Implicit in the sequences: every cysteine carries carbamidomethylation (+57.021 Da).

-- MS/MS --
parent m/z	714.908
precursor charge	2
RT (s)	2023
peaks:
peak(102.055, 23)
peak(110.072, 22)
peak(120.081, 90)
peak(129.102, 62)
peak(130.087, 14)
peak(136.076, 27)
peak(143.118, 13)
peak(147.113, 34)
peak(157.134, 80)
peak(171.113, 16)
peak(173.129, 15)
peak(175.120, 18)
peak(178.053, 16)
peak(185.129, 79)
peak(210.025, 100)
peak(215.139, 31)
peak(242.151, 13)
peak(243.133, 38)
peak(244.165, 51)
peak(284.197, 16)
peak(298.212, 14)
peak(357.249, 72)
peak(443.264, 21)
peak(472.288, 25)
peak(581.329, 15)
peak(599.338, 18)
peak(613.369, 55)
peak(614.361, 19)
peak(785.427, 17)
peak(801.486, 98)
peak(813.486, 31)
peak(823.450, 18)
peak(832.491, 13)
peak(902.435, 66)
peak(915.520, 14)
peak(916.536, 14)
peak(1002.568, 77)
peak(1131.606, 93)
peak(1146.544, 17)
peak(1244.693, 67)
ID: AIIESNPFSLPIK
Confidence: 0.99
Modifications: none
Molecular formula: C67H109N15O19
Monoisotopic mass: 1427.8024 Da
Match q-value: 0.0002
Source protein: Carboxylic ester hydrolase (ACA1_225920, L8H8H3)
Location: 219-231
Organism: Acanthamoeba castellanii
Order not fixed by the main ion series: A1-I2, P7-L10, P11-I12
Annotation: 801.486 is y7, 1131.606 is y10, 120.081 is F immonium, 157.134 is a2, 185.129 is b2, 1002.568 is y9, 357.249 is y3, 1244.693 is y11, 129.102 is y1-H2O, 243.133 is IE internal, 147.113 is y1, 215.139 is IE-CO internal, 102.055 is E immonium, 298.212 is b3, 915.520 is y8, 130.087 is y1-NH3

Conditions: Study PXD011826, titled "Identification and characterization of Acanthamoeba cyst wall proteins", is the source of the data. This sample is of Acanthamoeba castellanii str. Neff origin. Proteomic identification of cyst wall proteins of Acanthamoeba castellanii from purified mature cyst walls. Biological replicates were digested in solution or in gel with trypsin or chymotrypsin and analysed by LC-MS/MS to identify lectin families. Sample conditions: strain: Neff; material: purified mature cyst walls. The proteins underwent trypsin digestion.